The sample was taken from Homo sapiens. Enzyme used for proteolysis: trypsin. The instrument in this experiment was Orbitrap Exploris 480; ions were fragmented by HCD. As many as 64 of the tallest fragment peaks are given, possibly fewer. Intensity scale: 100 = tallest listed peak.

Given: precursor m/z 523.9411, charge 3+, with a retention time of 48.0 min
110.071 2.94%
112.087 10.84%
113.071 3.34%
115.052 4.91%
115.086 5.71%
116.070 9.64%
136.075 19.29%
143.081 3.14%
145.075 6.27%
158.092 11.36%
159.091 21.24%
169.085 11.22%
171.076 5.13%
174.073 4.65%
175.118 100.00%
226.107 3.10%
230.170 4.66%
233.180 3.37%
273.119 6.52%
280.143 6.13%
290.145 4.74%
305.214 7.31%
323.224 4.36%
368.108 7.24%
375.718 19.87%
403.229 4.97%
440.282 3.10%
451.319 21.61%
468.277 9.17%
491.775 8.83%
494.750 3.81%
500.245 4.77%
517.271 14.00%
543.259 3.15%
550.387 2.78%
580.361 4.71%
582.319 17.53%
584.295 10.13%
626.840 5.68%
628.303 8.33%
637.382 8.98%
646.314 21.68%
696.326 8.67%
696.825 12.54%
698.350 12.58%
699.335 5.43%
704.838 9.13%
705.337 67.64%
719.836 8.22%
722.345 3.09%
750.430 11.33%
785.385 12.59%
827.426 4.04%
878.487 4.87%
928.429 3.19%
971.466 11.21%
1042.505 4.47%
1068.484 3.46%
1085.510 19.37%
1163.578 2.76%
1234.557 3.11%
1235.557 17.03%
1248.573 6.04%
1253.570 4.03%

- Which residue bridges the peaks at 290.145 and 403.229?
  gap=113.084; residue=leucine or isoleucine (L/I); residue mass=113.084

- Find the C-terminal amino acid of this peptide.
  Arginine, R.

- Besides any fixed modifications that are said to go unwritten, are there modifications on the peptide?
  Yes, list a TMTpro tag on the N-terminus.

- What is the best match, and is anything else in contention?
  (tmtpro)-YNWRENLDR (99%)

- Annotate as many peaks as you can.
  175.118 y1 | 290.145 y2 | 403.229 y3 | 517.271 y4 | 646.314 y5 | 494.750 y7++ | 468.277 b1 | 582.319 b2 | 584.295 b6++ | 698.350 b8++ | 158.092 y1-NH3 | 273.119 y2-NH3 | 500.245 y4-NH3 | 628.303 y5-H2O | 785.385 y6-NH3 | 971.466 y7-NH3 | 1085.510 y8-NH3 | 543.259 y8-NH3++ | 440.282 a1 | 112.087 imm R-NH3 | 136.075 imm Y | 159.091 imm W | 305.214 whole tag

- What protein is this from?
  Prothrombin (F2, P00734), residues 453 to 461.

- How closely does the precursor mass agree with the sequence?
  The theoretical m/z is 523.9413, which gives an error of -0.4 ppm.